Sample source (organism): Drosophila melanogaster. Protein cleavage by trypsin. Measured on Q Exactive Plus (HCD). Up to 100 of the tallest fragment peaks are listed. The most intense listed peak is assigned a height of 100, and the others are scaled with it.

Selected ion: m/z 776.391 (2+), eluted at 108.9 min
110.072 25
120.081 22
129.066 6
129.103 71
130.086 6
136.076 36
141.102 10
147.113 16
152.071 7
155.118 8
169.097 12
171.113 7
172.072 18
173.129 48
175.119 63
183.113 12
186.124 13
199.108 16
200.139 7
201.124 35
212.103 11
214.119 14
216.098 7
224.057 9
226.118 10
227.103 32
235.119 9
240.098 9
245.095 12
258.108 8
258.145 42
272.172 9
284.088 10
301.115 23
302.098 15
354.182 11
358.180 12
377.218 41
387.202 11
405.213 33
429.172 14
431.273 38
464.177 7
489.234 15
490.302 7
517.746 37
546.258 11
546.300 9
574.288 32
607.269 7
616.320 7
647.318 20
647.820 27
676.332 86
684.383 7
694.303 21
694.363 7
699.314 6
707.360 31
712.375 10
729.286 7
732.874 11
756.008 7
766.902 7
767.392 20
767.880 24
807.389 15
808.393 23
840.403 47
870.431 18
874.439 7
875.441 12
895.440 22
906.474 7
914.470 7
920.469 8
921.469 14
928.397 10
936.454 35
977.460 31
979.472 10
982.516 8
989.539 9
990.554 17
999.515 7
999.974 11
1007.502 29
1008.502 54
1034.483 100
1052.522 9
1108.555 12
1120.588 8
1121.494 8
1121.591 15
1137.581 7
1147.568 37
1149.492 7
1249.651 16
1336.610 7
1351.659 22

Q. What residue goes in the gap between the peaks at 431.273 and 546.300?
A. gap=115.027; residue=aspartate (D); residue mass=115.027

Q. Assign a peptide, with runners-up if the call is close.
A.
1. SIGFIGHYMDQKR: confident

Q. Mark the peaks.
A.
175.119 → y1
431.273 → y3
546.300 → y4
840.403 → y6
977.460 → y7
489.234 → y7++
1034.483 → y8
517.746 → y8++
1147.568 → y9
574.288 → y9++
647.820 → y10++
1351.659 → y11
676.332 → y11++
732.874 → y12++
201.124 → b2
258.145 → b3
405.213 → b4
712.375 → b7
875.441 → b8
183.113 → b2-H2O
387.202 → b4-H2O
694.363 → b7-H2O
173.129 → a2
377.218 → a4
684.383 → a7
767.392 → precursor-H2O++
767.880 → precursor-NH3++
171.113 → internal IG
110.072 → imm H
120.081 → imm F
136.076 → imm Y

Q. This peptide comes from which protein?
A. ATP-citrate synthase (Q6AWP8), residues 1078 to 1090 (other genes whose proteins hold it: 1).

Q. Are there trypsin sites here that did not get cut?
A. n = 1; after K12.